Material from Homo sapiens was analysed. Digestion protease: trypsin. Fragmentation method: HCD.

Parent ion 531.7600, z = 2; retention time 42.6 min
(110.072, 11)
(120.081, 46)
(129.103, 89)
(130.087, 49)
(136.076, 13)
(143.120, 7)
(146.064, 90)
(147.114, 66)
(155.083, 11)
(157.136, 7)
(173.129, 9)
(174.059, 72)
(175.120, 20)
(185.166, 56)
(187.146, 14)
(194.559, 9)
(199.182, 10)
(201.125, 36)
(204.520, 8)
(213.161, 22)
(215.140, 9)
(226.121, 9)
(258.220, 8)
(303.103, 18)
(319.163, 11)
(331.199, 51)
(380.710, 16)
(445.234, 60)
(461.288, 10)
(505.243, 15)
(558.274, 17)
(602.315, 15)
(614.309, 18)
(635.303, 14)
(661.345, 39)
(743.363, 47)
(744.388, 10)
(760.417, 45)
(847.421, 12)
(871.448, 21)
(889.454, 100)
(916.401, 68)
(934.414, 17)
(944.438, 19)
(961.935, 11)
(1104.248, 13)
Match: (+42.01)-MEVRWGDK
Posterior probability: 0.99
Modifications: acetylation on the N-terminus
Calculated monoisotopic mass: 1061.4964 Da
Precursor error: +8.5 ppm
Matched intensity: 59%
Protein: Anthrax toxin receptor 2 (ANTXR2, P58335)
Species: Homo sapiens
Measured neutral mass: 1061.505 Da
Annotation:
m/z 129.103: y1-H2O+
m/z 130.087: y1-NH3+
m/z 146.064: a1+
m/z 147.114: y1+
m/z 174.059: b1+
m/z 303.103: b2+
m/z 319.163: y3+
m/z 380.710: y6++
m/z 445.234: y7++
m/z 505.243: y4+
m/z 558.274: b4+
m/z 661.345: y5+
m/z 760.417: y6+
m/z 871.448: y7-H2O+
m/z 889.454: y7+
m/z 916.401: b7+